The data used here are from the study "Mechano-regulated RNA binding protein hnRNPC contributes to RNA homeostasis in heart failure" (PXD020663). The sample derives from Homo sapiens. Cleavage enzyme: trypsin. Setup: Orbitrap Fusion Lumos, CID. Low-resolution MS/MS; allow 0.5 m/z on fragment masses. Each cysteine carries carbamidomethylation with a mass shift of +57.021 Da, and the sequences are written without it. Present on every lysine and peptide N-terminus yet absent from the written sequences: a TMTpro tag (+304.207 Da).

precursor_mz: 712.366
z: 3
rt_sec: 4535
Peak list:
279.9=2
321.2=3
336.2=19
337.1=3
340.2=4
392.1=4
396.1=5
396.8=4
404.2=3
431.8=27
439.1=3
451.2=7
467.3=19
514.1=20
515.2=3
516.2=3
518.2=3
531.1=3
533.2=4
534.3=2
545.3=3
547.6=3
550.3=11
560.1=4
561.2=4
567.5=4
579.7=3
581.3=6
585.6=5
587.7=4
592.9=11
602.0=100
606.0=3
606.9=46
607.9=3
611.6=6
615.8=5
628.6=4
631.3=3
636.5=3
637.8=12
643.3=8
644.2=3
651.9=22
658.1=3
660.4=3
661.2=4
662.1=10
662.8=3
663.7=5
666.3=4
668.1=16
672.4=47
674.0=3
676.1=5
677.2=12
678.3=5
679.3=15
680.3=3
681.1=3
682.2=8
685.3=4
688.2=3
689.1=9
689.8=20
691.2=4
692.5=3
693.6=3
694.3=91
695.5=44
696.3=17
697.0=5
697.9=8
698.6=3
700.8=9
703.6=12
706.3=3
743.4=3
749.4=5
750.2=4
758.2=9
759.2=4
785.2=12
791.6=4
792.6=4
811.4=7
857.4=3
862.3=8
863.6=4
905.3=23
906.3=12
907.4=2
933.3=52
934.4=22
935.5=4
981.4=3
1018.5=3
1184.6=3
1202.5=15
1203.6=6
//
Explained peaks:
514.1  y4
643.3  y5
758.2  y6
905.3  y7
1018.5  y8
1202.5  y10
602.0  y10 2+
637.8  y11 2+
672.4  y12 2+
404.2  b1
533.2  b2
662.1  b3
862.3  b5
431.8  b5 2+
933.3  b6
467.3  b6 2+
689.8  b10 2+
550.3  b8-H2O 2+
606.9  b9-H2O 2+
759.2  y6 isotope
906.3  y7 isotope
934.4  b6 isotope
1203.6  y10 isotope
Candidate: VEEEAAPSIFDEPLER
Certainty: secure
Alternatives: none in contention
Formula: C88[13C]7H148N20[15N]2O33
Monoisotopic mass: 2134.0755 Da
Bonds covered: 11 of 15
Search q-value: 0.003
From protein: Leiomodin-1 (LMOD1, P29536)
Organism: Homo sapiens
Observed mass: 2134.076 Da
Residues whose order the peaks leave open: P7-S8, P13-R16